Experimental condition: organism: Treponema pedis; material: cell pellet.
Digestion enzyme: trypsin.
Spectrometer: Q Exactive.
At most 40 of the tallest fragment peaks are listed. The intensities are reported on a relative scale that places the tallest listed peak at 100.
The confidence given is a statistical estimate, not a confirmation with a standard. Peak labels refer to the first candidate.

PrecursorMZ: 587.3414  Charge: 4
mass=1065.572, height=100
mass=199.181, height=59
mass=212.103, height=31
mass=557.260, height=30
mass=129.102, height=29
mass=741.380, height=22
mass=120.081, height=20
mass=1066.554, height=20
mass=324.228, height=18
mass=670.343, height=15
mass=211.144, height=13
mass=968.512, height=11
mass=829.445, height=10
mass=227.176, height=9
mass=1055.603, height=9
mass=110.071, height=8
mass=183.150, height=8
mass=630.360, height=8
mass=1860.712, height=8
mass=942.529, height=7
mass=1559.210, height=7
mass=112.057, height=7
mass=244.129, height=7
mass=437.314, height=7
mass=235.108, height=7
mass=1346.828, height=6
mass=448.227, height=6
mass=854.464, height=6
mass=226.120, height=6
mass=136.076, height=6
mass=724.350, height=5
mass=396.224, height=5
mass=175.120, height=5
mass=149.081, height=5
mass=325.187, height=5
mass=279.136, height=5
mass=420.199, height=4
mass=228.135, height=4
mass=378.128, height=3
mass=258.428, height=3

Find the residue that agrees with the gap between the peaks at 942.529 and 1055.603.
For a gap of 113.074, the match is leucine or isoleucine (L/I), with residue mass 113.084.

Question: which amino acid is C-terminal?
Residue: arginine (R).

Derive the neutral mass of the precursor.
A neutral mass of 2345.336 Da follows from (m/z − 1.00728) × 4.

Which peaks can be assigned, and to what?
110.071	immonium H
120.081	immonium F
175.120	y1
183.150	internal-PI-CO
199.181	a2
211.144	internal-PI
212.103	internal-PN
227.176	b2
228.135	internal-NL
244.129	internal-DK
279.136	y4++
324.228	internal-PIL
325.187	internal-IPN
378.128	internal-DFD
396.224	internal-PNLA
420.199	y3
437.314	internal-PILI
557.260	y4
670.343	y5
724.350	y6-NH3
741.380	y6
829.445	b7
854.464	y7
942.529	b8
968.512	y8
1055.603	b9
1065.572	y9

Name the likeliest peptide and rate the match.
LIDFDKPILIIPNLAIHMNR (99%)